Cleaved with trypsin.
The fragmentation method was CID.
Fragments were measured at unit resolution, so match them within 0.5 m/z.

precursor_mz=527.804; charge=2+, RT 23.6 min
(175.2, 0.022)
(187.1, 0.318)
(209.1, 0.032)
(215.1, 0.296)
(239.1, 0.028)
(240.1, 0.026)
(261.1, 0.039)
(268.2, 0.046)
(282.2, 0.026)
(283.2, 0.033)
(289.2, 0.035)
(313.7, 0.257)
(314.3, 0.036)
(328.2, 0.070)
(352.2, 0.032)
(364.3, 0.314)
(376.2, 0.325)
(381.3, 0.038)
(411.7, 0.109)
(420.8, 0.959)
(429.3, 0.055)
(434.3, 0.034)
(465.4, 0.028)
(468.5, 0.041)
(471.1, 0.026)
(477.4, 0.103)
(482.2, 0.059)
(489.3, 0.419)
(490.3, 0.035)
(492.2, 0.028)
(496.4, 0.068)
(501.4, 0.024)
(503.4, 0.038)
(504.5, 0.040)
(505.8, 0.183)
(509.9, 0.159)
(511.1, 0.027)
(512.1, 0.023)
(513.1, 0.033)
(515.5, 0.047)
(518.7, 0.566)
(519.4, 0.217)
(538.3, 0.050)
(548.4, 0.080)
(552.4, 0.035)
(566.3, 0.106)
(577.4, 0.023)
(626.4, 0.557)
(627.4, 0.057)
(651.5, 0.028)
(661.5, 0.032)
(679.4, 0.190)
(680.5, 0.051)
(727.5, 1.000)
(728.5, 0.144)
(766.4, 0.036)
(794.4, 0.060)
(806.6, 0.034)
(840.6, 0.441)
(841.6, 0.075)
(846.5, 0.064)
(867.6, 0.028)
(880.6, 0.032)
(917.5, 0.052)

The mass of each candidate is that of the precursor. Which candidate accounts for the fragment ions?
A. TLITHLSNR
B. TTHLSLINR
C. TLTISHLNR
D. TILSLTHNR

A, peptide TLITHLSNR. Ion matches (b and y): 19 for A, 6 for B, 11 for C and 11 for D.

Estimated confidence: 0.99
Labelled peaks: 175.2: y1 +R; 289.2: y2 +N; 376.2: y3 +S; 489.3: y4 +L; 626.4: y5 +H; 313.7: y5^2; 727.5: y6 +T; 364.3: y6^2; 840.6: y7 +I; 420.8: y7^2; 477.4: y8^2 +L; 215.1: b2 +TL; 328.2: b3 +I; 429.3: b4 +T; 566.3: b5 +H; 679.4: b6 +L; 766.4: b7 +S; 880.6: b8 +N; 411.7: y7-H2O^2; 548.4: b5-H2O; 661.5: b6-H2O; 187.1: a2; 651.5: a6; 518.7: p-H2O^2; 490.3: y4 M+1; 627.4: y5 M+1; 680.5: b6 M+1; 728.5: y6 M+1; 841.6: y7 M+1